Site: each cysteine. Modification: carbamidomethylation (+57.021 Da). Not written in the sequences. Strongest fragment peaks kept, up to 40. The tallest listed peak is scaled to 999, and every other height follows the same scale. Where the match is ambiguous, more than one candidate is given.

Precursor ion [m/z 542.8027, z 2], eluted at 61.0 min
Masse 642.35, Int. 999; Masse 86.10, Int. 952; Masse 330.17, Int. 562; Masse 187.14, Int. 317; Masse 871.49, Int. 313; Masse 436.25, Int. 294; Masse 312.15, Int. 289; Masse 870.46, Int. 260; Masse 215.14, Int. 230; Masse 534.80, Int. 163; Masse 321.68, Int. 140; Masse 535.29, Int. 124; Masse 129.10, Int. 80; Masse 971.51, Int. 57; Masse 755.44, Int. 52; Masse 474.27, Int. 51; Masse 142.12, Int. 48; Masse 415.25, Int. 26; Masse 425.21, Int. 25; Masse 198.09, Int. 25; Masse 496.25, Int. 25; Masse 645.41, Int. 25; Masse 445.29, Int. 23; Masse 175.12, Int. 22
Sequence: ITDLPAGAQAK
Confidence in the match: high, 99%
Modifications: none; Formula: C47H81N13O16; Calculated monoisotopic mass: 1083.5924 Da; Error: -1.5 ppm; Matched intensity: 79%; Bonds covered: 5 of 10; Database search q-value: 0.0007; Protein: Tryptophan synthase subunit beta (PP_5431, A0A140FVX7); Organism: Pseudomonas putida; Precursor neutral mass: 1083.591 Da
Interpreted peaks: 642.35 = y7 | 86.10 = immonium L/I | 330.17 = b3 | 187.14 = a2 | 312.15 = b3-H2O | 870.46 = y9 | 215.14 = b2 | 321.68 = y7++ | 129.10 = y1-H2O | 971.51 = y10 | 755.44 = y8 | 474.27 = y5 | 425.21 = int. PAGAQ | 496.25 = int. PAGAQA

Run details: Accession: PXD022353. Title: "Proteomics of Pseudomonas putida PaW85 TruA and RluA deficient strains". Sample: Pseudomonas putida KT2440. The sample: strain: PaW85 (KT2440 isogenic); material: whole cells; genotype: rluA deletion; medium: M9 glucose + casamino acids; time: mid-log phase. Protease: trypsin. Spectra were acquired on LTQ Orbitrap XL.